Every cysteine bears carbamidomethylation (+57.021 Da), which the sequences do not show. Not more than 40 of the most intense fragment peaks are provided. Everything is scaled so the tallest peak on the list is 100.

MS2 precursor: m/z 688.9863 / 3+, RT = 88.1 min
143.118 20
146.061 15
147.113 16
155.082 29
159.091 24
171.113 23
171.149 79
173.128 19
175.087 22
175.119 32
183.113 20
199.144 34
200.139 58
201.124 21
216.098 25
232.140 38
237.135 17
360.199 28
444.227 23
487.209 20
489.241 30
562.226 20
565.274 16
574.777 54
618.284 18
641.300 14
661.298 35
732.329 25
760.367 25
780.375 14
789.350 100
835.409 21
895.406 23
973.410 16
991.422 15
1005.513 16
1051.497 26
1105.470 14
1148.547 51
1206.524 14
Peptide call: VVGCSSAVVTNW[Oxidation]GNEEQGR, very likely, 90%
Modifications: oxidation on W12
Theoretical neutral mass: 2063.9331 Da
Share of listed intensity explained: 61%
Source protein: Small ribosomal subunit protein eS12 (rps-12, P49196)
Protein's organism: Caenorhabditis elegans
Precursor neutral mass: 2063.937 Da
Order taken from the database: G3-A7
Annotated peaks: 789.35 -> y7, 171.15 -> a2, 232.14 -> y2, 661.30 -> b7, 199.14 -> b2, 175.12 -> y1, 489.24 -> y4, 360.20 -> y3, 732.33 -> y6, 216.10 -> TN internal, 760.37 -> b8, 159.09 -> immonium W, 171.11 -> AV internal, 201.12 -> VT internal, 183.11 -> VT-H2O internal, 143.12 -> AV-CO internal, 487.21 -> y8-H2O 2+, 173.13 -> VT-CO internal, 618.28 -> y5, 973.41 -> y8-H2O, 991.42 -> y8, 1206.52 -> y10, 1105.47 -> y9

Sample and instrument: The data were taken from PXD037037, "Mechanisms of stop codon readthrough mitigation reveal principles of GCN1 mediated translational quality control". Species in the dataset: Caenorhabditis elegans and Homo sapiens. Enzyme: trypsin. Mass spectrometer Q Exactive HF, fragmentation HCD.